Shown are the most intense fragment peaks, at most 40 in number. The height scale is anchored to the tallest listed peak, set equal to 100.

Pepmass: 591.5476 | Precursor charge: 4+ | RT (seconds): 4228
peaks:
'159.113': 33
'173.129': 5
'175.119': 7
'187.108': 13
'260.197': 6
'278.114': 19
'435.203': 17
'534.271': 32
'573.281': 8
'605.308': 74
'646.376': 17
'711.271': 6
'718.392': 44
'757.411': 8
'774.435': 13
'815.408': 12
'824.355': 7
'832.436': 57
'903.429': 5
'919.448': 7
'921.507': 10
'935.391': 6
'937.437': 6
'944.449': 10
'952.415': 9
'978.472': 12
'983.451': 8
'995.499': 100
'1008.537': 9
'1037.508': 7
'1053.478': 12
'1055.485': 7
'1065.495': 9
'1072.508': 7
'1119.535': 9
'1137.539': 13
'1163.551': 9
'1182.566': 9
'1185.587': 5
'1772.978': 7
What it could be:
#1 IQDSEHNQLLLQEEIAHSMK (90%)
Modifications: none
Formula: C100H163N29O35S
Monoisotopic mass: 2362.1587 Da
Mass error: +1.1 ppm
Share of listed intensity explained: 13%
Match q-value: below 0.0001
Neutral mass: 2362.161 Da
Assigned peaks:
573.281: y5
815.408: y7
824.355: b7
935.391: b8-NH3
944.449: y8
952.415: b8
1037.508: a9
1055.485: y9-NH3
1065.495: b9
1072.508: y9
1185.587: y10

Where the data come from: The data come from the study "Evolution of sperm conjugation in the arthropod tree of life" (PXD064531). Recorded for this sample: organism: Cuerna striata; material: spermatostyles (pooled from several males); extract: SDS-PAGE gel slice, in-gel tryptic digest; fraction: gel slice 2. Protease used: trypsin. The mass spectrometer was Orbitrap Fusion Lumos.